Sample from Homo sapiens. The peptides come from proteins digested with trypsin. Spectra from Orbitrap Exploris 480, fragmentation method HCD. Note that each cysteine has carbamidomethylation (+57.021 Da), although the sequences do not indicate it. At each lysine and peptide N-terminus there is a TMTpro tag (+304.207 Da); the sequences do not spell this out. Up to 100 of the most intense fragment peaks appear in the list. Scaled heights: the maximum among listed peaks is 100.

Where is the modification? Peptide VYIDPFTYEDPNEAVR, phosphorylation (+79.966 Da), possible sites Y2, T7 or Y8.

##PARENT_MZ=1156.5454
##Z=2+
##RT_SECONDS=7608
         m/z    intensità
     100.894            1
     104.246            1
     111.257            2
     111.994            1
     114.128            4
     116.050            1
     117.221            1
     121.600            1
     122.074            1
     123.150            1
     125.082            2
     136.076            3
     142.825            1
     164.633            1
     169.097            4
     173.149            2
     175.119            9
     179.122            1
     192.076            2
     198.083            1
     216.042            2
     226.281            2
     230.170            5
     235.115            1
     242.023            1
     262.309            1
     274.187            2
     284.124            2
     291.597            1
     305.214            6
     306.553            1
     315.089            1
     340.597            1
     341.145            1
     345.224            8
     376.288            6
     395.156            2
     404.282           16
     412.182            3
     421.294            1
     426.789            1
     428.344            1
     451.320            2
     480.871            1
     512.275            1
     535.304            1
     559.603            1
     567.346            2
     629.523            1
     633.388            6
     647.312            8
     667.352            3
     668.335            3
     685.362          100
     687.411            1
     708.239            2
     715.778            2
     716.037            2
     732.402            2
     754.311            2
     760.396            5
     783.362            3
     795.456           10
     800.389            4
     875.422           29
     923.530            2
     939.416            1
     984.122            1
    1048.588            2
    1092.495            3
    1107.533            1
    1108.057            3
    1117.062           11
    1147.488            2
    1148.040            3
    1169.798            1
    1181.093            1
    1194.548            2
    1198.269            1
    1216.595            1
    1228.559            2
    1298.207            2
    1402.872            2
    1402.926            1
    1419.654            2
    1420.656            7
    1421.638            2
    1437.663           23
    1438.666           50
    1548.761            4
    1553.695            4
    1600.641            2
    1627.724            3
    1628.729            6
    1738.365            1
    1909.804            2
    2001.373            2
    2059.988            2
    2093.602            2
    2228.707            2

Supporting ion data: b2 at 647.312, b4 at 875.422 and y12 at 1437.663. Fit: Y2, not T7. Judged by b2 at 647.312, b4 at 875.422 and y12 at 1437.663, the fit is to Y2 and not to Y8. The peptide is VY(+79.97)IDPFTYEDPNEAVR, with the modification on Y2.

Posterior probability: 0.99
Annotated peaks:
175.12 y1
274.19 y2
345.22 y3
685.36 y6
800.39 y7
1092.50 y9
1437.66 y12
404.28 b1
647.31 b2
760.40 b3
875.42 b4
1627.72 b10
667.35 y6-H2O
668.34 y6-NH3
783.36 y7-NH3
1419.65 y12-H2O
376.29 a1
732.40 a3
341.15 internal-PNE
412.18 internal-PNEA
136.08 immonium Y
216.04 immonium Y(ph)
305.21 cleaved tag